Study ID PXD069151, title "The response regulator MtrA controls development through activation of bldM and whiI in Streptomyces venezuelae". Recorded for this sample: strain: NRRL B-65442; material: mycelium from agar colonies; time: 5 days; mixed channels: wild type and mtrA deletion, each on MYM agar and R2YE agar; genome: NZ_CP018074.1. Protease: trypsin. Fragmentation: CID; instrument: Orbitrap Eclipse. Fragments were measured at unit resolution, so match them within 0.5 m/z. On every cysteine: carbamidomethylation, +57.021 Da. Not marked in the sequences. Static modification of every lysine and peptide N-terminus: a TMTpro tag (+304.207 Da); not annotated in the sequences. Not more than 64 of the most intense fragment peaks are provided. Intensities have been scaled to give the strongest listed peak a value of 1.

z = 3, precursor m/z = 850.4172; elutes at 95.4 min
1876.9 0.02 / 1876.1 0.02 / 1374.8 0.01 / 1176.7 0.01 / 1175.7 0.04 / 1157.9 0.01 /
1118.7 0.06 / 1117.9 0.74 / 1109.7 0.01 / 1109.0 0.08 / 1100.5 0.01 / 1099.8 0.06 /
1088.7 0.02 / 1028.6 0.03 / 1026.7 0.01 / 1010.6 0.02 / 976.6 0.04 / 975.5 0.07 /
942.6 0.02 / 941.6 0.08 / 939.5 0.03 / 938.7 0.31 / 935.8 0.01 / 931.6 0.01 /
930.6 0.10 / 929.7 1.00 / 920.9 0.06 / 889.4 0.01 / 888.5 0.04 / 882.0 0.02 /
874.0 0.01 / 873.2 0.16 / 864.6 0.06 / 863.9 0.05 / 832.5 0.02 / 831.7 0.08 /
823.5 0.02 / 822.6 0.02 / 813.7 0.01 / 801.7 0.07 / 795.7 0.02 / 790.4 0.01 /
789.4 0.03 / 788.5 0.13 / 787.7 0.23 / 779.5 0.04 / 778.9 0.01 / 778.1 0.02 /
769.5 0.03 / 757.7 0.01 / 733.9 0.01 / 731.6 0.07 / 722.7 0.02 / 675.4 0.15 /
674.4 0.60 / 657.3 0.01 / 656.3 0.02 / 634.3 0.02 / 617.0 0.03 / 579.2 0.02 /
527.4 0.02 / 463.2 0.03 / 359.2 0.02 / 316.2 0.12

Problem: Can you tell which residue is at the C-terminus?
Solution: E = glutamate.

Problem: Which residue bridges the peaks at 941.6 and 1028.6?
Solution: The observed gap, 87.0, agrees with the residue mass of serine (S), 87.0.

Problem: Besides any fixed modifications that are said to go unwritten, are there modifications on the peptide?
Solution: Negative.

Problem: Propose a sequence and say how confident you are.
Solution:
- FTSETASFGNDLSTLPNFPAE: 99%

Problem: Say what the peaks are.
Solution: 929.7 b15-H2O++ | 1117.9 b18++ | 674.4 y6 | 938.7 b15++ | 787.7 b12++ or y7 | 873.2 b14-H2O++ | 675.4 y6 M+1 | 316.2 y3 | 941.6 b6 | 975.5 y9 | 731.6 b11++ | 888.5 y8 | 1175.7 b8 | 976.6 y9 M+1 | 1028.6 b7 | 463.2 y4 | 769.5 b4 | 617.0 b9++ | 1088.7 y10 | 942.6 b6 M+1 | 656.3 y6-H2O | 889.4 y8 M+1 | 1374.8 y13 | 1176.7 b8 M+1

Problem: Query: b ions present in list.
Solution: b4, b6, b7, b8, b9, b11, b15 and b18.

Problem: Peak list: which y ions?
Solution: y3, y4, y6, y8, y9, y10 and y13.

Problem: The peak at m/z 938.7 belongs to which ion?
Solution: At m/z 938.7 the ion is b15++, which denotes the first 15 residues (FTSETASFGNDLSTL), charge 2+.

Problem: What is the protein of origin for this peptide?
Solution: 2-oxoglutarate ferredoxin oxidoreductase subunit alpha (DEJ50_19100, A0A5P2D8J3), residues 59 to 79 (not unique: other genes encoding it, 6).